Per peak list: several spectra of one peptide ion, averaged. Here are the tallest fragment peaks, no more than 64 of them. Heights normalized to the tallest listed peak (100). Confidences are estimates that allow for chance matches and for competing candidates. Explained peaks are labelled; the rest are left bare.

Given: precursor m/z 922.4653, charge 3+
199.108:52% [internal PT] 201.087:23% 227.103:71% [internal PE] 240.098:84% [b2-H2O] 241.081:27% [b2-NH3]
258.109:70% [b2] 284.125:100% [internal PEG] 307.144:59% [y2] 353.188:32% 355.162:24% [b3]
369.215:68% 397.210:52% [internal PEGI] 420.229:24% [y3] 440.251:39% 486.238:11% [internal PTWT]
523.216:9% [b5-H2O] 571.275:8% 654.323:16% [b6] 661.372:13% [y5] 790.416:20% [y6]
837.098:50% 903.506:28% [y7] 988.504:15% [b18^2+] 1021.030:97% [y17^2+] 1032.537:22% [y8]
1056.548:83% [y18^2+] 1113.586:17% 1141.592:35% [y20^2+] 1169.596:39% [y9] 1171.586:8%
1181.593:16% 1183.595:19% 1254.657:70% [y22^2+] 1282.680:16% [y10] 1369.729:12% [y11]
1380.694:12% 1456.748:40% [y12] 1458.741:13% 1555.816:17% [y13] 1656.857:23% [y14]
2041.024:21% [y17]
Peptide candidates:
* EQPEGIAPTWTVSSLHELEQLLC[Carbamidomethyl]K 99%
Calculated monoisotopic mass: 2764.3742 Da
Protein: Pyrimidine 5'-nucleotidase YjjG (yjjG, P0A8Y1)
Position in protein: 201-224

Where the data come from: The sample was sourced from Escherichia coli. Fragmentation: HCD.